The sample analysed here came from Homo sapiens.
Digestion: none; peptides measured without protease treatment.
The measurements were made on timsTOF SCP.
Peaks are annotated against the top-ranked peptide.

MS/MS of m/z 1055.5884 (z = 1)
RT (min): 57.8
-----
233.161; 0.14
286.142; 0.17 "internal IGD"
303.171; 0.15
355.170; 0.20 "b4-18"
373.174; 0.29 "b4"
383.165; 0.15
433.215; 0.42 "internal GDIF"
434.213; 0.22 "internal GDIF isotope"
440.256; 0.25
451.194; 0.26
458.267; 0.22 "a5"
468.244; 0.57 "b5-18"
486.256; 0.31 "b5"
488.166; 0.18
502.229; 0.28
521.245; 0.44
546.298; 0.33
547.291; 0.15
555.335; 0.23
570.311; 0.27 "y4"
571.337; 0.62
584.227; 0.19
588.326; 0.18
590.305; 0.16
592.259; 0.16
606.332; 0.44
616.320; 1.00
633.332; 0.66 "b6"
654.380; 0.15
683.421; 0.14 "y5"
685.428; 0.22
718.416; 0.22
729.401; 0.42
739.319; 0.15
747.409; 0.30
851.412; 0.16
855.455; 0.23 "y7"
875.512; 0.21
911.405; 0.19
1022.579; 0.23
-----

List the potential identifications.
* SIGDIFLKY [near certain, 99%]